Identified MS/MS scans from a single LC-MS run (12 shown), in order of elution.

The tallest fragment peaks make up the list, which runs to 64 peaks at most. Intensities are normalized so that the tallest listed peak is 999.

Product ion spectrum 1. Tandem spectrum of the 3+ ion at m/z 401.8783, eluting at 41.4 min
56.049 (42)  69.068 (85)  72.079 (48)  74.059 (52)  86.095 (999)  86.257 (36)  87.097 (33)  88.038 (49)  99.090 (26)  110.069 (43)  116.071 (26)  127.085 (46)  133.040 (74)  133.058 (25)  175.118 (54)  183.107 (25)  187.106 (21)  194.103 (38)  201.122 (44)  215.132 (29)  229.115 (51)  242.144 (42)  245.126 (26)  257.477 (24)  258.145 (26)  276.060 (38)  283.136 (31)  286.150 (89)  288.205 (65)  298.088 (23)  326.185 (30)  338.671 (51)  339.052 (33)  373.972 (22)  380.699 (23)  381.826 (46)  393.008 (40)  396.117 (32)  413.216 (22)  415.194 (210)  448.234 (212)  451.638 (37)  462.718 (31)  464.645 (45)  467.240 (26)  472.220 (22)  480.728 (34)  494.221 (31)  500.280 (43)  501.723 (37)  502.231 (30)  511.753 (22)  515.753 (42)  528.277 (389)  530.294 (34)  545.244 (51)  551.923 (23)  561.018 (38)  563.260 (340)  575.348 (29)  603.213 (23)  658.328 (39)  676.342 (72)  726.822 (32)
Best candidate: REEIIDC[Carbamidomethyl]IR
How sure: 99%
Interpreted peaks: Imm-L/I (86.095); Imm-D (88.038); y1 (175.118); b2 (286.150); y2 (288.205); y5^2+ (338.671); b3 (415.194); y3 (448.234); a4 (500.280); internal-IIDC[Carbamidomethyl] (502.231); y8-NH3^2+ (515.753); b4 (528.277); y4-H2O (545.244); y4 (563.260); y5-H2O (658.328); y5 (676.342)

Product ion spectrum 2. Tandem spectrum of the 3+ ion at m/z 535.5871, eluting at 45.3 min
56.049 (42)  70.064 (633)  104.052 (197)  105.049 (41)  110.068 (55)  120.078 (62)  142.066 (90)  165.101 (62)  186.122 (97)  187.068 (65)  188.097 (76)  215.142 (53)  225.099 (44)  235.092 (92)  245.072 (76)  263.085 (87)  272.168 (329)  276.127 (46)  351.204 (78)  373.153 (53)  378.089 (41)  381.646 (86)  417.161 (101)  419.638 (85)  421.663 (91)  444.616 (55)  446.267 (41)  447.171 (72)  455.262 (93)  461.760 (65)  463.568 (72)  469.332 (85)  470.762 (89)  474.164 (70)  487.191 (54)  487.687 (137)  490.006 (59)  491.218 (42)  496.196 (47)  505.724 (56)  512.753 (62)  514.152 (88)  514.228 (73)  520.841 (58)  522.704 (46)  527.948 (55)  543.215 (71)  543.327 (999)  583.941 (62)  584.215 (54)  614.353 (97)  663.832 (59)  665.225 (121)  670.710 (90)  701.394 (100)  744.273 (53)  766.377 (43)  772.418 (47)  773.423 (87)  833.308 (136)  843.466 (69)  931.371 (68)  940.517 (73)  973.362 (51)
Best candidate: MMGETDPAASAPGTIR
How sure: 99%
Interpreted peaks: Imm-P (70.064); Imm-M (104.052); y3-H2O^2+ (186.122); a2 (235.092); b2 (263.085); y5^2+ (272.168); y7^2+ (351.204); y4 (446.267); y10-H2O^2+ (461.760); y10^2+ (470.762); y5 (543.327); y6 (614.353); b6 (665.225); y7 (701.394); b7-H2O (744.273); y8 (772.418); b8 (833.308); y9 (843.466); y10 (940.517); b10-H2O (973.362)

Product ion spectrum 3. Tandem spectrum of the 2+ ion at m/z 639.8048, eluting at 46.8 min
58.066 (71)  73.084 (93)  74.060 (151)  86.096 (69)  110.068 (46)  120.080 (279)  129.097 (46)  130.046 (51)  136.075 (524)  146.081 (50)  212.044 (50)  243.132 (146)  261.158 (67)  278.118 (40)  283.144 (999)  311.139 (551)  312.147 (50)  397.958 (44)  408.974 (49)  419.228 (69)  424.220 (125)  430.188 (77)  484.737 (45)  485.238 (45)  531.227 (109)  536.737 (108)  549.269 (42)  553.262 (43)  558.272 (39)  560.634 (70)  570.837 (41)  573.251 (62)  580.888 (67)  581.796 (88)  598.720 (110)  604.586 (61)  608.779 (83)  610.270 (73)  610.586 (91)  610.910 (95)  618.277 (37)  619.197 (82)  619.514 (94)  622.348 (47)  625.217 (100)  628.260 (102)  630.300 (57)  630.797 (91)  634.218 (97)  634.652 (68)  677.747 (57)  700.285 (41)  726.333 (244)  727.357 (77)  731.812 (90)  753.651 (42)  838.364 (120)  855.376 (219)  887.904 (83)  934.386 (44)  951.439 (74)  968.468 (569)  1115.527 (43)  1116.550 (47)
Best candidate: YFLESGYNGTK
How sure: 98%
Interpreted peaks: Imm-T (74.060); Imm-L/I (86.096); Imm-F (120.080); Imm-Y (136.075); internal-LE (243.132); internal-FL (261.158); a2 (283.144); b2 (311.139); y4 (419.228); b3 (424.220); y9^2+ (484.737); y9^2+ isotope (485.238); y10-H2O^2+ (549.269); b4 (553.262); y10^2+ (558.272); parent-H2O^2+ (630.797); y7 (726.333); y8-NH3 (838.364); y8 (855.376); y9-NH3 (951.439); y9 (968.468); y10 (1115.527)

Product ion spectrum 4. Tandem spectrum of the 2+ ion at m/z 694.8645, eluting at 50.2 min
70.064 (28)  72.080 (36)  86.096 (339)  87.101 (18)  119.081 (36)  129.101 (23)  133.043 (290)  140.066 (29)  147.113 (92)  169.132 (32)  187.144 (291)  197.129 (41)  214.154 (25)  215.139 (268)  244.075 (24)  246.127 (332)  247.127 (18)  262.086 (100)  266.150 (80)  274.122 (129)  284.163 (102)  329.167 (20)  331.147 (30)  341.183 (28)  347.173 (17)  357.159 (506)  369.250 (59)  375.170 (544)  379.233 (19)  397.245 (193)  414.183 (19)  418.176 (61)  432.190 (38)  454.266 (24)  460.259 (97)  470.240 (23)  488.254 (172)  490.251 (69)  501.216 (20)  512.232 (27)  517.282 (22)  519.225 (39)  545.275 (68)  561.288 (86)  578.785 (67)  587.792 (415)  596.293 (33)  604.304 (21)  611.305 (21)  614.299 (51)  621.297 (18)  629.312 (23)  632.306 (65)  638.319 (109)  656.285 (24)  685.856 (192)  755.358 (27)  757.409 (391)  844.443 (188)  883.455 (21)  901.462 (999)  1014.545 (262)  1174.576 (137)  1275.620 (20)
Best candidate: LTC[Carbamidomethyl]IGSPVADEVK
How sure: 99%
Interpreted peaks: Imm-P (70.064); Imm-V (72.080); Imm-L/I (86.096); Imm-L/I isotope (87.101); y1-H2O (129.101); Imm-C(cam) (133.043); y1 (147.113); a2 (187.144); b2-H2O (197.129); b2 (215.139); internal-TC[Carbamidomethyl]-H2O (244.075); internal-C[Carbamidomethyl]I-CO (246.127); internal-TC[Carbamidomethyl] (262.086); internal-SPV-H2O (266.150); internal-C[Carbamidomethyl]I (274.122); internal-SPV (284.163); internal-GSPV (341.183); a3 (347.173); b3-H2O (357.159); b3 (375.170); internal-C[Carbamidomethyl]IGS (418.176); internal-TC[Carbamidomethyl]IG (432.190); a4 (460.259); b4-H2O (470.240); b4 (488.254); y4 (490.251); internal-PVADE (512.232); a5 (517.282); b5 (545.275); y5 (561.288); y11-H2O^2+ (578.785); y11^2+ (587.792); internal-PVADEV (611.305); b6-H2O (614.299); y12-H2O^2+ (629.312); b6 (632.306); y12^2+ (638.319); parent-H2O^2+ (685.856); y7 (757.409); y8 (844.443); y9-H2O (883.455); y9 (901.462); y10 (1014.545); y11 (1174.576); y12 (1275.620)

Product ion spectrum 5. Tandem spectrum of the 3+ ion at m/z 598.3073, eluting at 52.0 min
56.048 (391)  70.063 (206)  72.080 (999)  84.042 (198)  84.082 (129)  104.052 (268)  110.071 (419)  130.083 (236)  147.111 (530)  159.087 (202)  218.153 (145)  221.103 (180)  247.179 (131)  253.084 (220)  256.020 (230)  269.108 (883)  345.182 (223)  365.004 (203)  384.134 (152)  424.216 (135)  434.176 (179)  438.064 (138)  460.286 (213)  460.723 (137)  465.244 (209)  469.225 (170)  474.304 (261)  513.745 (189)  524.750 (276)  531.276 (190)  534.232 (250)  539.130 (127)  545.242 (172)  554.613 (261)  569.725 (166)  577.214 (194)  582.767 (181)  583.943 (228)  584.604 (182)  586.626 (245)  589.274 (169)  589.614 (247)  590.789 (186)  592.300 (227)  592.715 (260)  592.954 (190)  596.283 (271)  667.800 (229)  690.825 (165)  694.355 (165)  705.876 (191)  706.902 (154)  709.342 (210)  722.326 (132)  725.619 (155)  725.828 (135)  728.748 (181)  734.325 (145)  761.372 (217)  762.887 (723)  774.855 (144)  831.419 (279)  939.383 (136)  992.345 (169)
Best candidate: MHDIVHWQGTENVVK
How sure: 90%
Interpreted peaks: Imm-V (72.080); Imm-M (104.052); Imm-H (110.071); y1-NH3 (130.083); y1 (147.111); b2 (269.108); b3 (384.134); internal-HDIV (465.244); y14^3+ (554.613); y10-NH3^2+ (590.789); parent-H2O^3+ (592.300); b5 (596.283); b11^2+ (667.800); y13^2+ (762.887); y14^2+ (831.419)

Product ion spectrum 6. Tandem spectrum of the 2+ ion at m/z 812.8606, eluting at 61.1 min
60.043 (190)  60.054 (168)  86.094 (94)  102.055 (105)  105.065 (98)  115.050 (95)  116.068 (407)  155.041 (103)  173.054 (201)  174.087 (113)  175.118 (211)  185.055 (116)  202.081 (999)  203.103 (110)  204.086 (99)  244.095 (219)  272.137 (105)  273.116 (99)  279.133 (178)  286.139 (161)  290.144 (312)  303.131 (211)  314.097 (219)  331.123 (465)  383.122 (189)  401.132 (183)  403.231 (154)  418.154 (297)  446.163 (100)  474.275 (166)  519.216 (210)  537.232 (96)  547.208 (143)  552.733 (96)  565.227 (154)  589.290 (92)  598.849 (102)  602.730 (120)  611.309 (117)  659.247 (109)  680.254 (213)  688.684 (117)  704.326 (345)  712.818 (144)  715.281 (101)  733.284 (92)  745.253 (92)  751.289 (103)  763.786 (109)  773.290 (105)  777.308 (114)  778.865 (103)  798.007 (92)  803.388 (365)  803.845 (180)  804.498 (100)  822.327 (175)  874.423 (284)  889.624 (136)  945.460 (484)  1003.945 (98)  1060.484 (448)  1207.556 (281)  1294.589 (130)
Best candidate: SNESFDAAVDDAIDR
How sure: 99%
Interpreted peaks: Imm-L/I (86.094); Imm-E (102.055); a2 (174.087); y1 (175.118); b2-NH3 (185.055); b2 (202.081); y2-H2O (272.137); y2-NH3 (273.116); internal-AVD (286.139); y2 (290.144); a3 (303.131); b3-NH3 (314.097); b3 (331.123); b4-NH3 (401.132); y3 (403.231); b4 (418.154); a5 (537.232); b5-H2O (547.208); b5 (565.227); y5 (589.290); b6 (680.254); y6 (704.326); b7-H2O (733.284); b7 (751.289); y7 (803.388); parent-H2O^2+ (803.845); b8 (822.327); y8 (874.423); y9 (945.460); y10 (1060.484); y11 (1207.556); y12 (1294.589)

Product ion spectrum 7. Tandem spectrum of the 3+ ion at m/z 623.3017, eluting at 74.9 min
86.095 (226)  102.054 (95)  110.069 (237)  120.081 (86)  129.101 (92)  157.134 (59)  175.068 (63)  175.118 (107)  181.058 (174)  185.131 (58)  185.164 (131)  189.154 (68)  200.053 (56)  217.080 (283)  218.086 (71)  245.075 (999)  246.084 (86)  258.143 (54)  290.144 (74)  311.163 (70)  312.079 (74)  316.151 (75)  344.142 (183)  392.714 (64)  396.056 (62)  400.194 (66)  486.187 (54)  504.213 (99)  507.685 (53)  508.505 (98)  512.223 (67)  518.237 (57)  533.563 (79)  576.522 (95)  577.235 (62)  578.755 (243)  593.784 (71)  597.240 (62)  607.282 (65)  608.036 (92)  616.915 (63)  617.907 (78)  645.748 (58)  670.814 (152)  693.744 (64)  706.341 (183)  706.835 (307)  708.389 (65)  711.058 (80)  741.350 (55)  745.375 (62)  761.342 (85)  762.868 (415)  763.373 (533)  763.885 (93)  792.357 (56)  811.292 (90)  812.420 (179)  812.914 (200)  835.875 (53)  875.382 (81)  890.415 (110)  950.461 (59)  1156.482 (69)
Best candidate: DEVIAAIHEEADWVDR
How sure: 99%
Interpreted peaks: Imm-L/I (86.095); Imm-E (102.054); Imm-H (110.069); y1 (175.118); a2 (217.080); b2 (245.075); y2 (290.144); a3 (316.151); b3 (344.142); y9^2+ (578.755); y11^2+ (670.814); y12^2+ (706.341); y13^2+ (762.868); y13^2+ isotope (763.373); y14^2+ (812.420); y7 (890.415); y9 (1156.482)

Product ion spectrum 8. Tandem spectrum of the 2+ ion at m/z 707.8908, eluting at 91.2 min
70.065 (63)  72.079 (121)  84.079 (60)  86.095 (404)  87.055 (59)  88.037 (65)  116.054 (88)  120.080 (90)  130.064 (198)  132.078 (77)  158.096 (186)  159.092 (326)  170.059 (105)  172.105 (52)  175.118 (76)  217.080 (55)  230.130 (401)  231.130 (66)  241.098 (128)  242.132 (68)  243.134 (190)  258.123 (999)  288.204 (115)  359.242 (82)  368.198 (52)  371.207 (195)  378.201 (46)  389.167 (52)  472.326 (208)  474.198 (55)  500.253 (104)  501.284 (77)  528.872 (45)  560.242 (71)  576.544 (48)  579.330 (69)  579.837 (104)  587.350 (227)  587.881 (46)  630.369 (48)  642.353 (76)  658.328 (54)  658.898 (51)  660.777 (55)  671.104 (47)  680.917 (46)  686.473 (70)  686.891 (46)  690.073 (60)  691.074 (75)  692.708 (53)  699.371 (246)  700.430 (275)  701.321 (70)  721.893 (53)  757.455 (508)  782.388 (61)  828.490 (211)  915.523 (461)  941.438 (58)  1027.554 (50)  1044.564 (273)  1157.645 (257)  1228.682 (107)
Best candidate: WALESAGLDLALR
How sure: 99%
Interpreted peaks: Imm-L/I (86.095); Imm-W (159.092); y1 (175.118); internal-ES (217.080); a2 (230.130); internal-LE (243.134); b2 (258.123); y2 (288.204); y3 (359.242); b3 (371.207); y4 (472.326); b4 (500.253); y11^2+ (579.330); y5 (587.350); b6 (658.328); parent-NH3^2+ (699.371); y6 (700.430); y7 (757.455); y8 (828.490); y9 (915.523); y10-NH3 (1027.554); y10 (1044.564); y11 (1157.645); y12 (1228.682)

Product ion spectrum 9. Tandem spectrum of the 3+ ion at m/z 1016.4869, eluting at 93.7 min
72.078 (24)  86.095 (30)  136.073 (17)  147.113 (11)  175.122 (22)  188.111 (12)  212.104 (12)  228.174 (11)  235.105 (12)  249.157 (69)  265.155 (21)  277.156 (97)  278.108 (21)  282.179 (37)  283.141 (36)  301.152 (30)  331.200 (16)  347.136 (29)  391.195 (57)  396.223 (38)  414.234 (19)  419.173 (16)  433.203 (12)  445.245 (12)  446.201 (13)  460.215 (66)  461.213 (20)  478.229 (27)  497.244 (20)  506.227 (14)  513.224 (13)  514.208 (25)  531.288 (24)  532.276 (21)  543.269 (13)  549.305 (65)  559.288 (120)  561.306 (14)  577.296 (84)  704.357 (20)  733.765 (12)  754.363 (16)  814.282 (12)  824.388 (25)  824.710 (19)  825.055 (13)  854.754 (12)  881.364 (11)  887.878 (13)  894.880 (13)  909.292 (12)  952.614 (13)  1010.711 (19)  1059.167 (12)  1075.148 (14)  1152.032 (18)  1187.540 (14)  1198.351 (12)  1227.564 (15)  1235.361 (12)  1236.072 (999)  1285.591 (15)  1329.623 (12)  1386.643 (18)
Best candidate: LYNSVPATNEGAIEFLEDHGWETEAVR
How sure: 90%
Interpreted peaks: Imm-V (72.078); Imm-L/I (86.095); y1 (175.122); a2 (249.157); b2 (277.156); internal-NSV-H2O (283.141); internal-NSV (301.152); b3 (391.195); b4-H2O (460.215); b4 (478.229); a5 (549.305); b5-H2O (559.288); b5 (577.296); y6 (704.357); y20^2+ (1152.032); y21^2+ (1187.540); y22-NH3^2+ (1227.564); y22^2+ (1236.072); y23^2+ (1285.591)

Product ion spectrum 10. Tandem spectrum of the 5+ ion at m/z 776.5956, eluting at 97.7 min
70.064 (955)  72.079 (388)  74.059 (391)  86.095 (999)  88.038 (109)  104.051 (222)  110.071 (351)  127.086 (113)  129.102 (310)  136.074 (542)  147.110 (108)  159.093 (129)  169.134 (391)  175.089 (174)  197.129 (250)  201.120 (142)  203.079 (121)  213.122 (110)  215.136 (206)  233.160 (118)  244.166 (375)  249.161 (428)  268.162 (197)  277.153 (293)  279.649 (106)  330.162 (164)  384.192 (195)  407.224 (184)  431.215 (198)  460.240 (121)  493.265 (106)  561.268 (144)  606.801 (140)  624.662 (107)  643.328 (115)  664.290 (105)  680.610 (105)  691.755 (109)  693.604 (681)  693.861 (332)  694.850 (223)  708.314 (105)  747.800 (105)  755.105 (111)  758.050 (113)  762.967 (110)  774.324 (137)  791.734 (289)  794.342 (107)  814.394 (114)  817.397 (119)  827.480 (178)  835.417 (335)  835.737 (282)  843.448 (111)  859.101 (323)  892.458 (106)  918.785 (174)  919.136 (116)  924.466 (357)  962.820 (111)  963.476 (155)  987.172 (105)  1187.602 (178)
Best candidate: YINSTVTTLDPVAMTDEASNHVVTNIHQALVHYPK
How sure: 90%
Interpreted peaks: Imm-P (70.064); Imm-V (72.079); y1^2+ (74.059); Imm-L/I (86.095); Imm-D (88.038); Imm-M (104.051); Imm-H (110.071); y1-H2O (129.102); Imm-Y (136.074); y1 (147.110); internal-PV-CO (169.134); internal-PV (197.129); y2 (244.166); a2 (249.161); b2 (277.153); internal-TLD (330.162); y3 (407.224); internal-TTLD (431.215); b5-H2O (561.268); y20^3+ (758.050); y21^3+ (791.734); y7 (827.480); y22^3+ (835.417); y23^3+ (859.101); y25^3+ (924.466); y26^3+ (962.820); b11-H2O (1187.602)

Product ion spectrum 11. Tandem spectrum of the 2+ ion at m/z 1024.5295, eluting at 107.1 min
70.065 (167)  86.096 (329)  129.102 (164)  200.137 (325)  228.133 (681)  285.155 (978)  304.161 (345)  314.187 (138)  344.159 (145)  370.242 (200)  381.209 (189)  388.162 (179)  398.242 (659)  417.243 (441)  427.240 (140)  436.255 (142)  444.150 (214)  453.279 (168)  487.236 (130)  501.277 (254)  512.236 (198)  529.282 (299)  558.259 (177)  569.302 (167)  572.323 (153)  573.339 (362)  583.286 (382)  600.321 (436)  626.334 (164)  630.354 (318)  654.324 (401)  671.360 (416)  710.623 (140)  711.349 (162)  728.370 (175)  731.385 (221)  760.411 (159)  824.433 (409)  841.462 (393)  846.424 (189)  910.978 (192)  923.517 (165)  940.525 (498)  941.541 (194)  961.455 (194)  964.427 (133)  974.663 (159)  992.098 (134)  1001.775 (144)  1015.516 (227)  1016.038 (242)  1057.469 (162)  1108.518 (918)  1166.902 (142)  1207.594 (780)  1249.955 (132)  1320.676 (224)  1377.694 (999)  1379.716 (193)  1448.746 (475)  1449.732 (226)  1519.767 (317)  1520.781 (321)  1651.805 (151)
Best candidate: NLGLMAAGLVFDDTGGVLER
How sure: 99%
Interpreted peaks: Imm-L/I (86.096); a2 (200.137); b2 (228.133); b3 (285.155); y2 (304.161); a4 (370.242); b4-NH3 (381.209); b4 (398.242); y3 (417.243); b5 (529.282); a6 (572.323); y5 (573.339); b6-NH3 (583.286); b6 (600.321); y6 (630.354); b7-NH3 (654.324); b7 (671.360); b8-NH3 (711.349); b8 (728.370); b9-NH3 (824.433); b9 (841.462); y8 (846.424); y18^2+ (910.978); b10-NH3 (923.517); b10 (940.525); y9 (961.455); parent-H2O^2+ (1015.516); y10 (1108.518); y11 (1207.594); y12 (1320.676); y13 (1377.694); y14 (1448.746); y15 (1519.767); y15 isotope (1520.781)

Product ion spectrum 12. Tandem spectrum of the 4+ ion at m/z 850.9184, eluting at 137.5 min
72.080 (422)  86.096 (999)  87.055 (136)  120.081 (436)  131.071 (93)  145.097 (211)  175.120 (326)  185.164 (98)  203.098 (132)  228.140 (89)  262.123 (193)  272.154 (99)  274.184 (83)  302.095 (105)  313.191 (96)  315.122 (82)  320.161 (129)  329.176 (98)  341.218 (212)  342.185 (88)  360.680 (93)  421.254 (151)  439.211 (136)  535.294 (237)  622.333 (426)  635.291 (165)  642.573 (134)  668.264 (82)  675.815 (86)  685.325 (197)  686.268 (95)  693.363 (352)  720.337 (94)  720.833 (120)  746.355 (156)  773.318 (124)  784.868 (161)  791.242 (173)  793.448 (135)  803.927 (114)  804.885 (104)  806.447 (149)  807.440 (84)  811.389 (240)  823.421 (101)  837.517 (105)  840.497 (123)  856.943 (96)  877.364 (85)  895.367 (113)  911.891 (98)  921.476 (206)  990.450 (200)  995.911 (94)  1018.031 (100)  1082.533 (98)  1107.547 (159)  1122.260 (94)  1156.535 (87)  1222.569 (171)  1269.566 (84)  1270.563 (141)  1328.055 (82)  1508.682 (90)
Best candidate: TAFTSGDAGSIFNVAGALVLNTADDADLASNFVR
How sure: 90%
Interpreted peaks: Imm-V (72.080); Imm-L/I (86.096); Imm-N (87.055); Imm-F (120.081); a2 (145.097); y1 (175.120); y2 (274.184); internal-ADD (302.095); b3 (320.161); internal-GALV (341.218); y3 (421.254); y4 (535.294); y5 (622.333); y6 (693.363); y7 (806.447); y15^2+ (811.389); b10-H2O (877.364); b10 (895.367); y8 (921.476); b11-H2O (990.450); y10 (1107.547); y11 (1222.569); b13 (1269.566); y14 (1508.682)

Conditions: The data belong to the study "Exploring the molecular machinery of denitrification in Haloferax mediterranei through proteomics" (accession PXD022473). The sample derives from Haloferax mediterranei ATCC 33500. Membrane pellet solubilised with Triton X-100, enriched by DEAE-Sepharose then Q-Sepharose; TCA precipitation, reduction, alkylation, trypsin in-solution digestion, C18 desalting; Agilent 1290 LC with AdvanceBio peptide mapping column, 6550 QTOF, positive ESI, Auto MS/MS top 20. Sample details: strain: R-4 (ATCC 33500); material: membrane fraction (detergent micelles); genotype: wild type; treatment: anaerobic with 50 mM nitrate (denitrifying); time: 6 days anaerobic incubation; medium: 20% salt water with 0.5% yeast extract; extract: Triton X-100 solubilised membrane proteins; method: reversed-phase peptide LC, positive ESI QTOF, Auto MS/MS. The peptides come from proteins digested with trypsin. Precursor fragmentation: CID.